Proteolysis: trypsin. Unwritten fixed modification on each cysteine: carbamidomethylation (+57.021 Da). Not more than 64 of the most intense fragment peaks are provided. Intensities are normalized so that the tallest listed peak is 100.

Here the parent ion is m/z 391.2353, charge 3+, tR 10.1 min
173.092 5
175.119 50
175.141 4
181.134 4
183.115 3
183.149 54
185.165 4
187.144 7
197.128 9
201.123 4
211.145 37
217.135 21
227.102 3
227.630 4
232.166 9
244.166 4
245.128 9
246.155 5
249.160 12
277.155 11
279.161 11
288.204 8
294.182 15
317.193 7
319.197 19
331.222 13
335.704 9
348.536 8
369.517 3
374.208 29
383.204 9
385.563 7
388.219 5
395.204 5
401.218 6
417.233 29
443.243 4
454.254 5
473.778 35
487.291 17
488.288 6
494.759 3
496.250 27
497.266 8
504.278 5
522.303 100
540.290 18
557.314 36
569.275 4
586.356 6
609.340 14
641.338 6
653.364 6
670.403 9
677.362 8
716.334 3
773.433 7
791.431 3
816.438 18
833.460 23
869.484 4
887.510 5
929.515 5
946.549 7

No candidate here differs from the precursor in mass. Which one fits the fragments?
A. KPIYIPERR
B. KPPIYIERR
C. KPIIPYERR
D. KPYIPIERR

Option A.

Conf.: 99%
Fragment matches:
175.119,y1
183.149,internal PI-CO
211.145,internal PI
227.102,internal PE
249.160,internal IY-CO
277.155,internal IY
279.161,y4++
331.222,y2
335.704,y5++
348.536,y8+++
374.208,internal PIY
383.204,internal PER
385.563,parent-NH3+++
417.233,y6++
443.243,y3-NH3
473.778,y7++
487.291,internal PIYI
522.303,y8++
540.290,y4-NH3
557.314,y4
586.356,parent++
653.364,y5-NH3
670.403,y5
816.438,y6-NH3
833.460,y6
929.515,y7-NH3
946.549,y7